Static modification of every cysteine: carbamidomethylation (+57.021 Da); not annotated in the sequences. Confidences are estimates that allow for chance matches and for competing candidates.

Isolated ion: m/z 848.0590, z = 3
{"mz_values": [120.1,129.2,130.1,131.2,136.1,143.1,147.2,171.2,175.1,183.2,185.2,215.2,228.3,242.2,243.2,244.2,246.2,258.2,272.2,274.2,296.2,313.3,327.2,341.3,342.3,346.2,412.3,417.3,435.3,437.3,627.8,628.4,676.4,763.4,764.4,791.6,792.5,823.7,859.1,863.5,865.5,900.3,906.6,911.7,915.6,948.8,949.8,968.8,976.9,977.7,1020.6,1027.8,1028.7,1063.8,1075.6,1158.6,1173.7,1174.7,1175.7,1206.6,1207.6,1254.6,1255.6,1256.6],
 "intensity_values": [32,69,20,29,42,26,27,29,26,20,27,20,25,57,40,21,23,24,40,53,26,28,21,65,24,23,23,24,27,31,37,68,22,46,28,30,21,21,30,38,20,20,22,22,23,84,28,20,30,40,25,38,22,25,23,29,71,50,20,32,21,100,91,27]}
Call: INQNNELAM[+15.9949]YEWNDDKLYPR
Confidence in the match: almost certain, 99%
Competing matches: none found
Modified residues: oxidation on M9 | Matched intensity: 18% | Cleavages seen: 12 of 19 | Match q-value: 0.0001 | Taxon: Exaiptasia diaphana | Residues whose order the peaks leave open: I1-N2, Q3-E6, M9-E11, K16-L17
Fragment assignments:
mz,ion
175.1,y1
272.2,y2
435.3,y3
676.4,y5
791.6,y6
906.6,y7
1020.6,y8
1206.6,y9
823.7,y12 2+
859.1,y13 2+
915.6,y14 2+
228.3,b2
417.3,y3-H2O
136.1,imm(Y)

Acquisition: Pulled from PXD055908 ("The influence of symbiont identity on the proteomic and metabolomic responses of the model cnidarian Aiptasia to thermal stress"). The biological source of the sample is Exaiptasia diaphana. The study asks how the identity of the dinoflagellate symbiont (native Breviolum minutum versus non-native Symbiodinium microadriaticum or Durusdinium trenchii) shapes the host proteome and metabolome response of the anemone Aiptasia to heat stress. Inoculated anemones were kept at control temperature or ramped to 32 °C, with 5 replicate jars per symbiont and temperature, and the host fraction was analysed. Sample details: material: host tissue fraction (symbionts removed). Digestion of the proteins employed trypsin. Spectra were acquired by HCD fragmentation; the instrument was Orbitrap Fusion Lumos. Fragment m/z values are accurate only to about 0.5.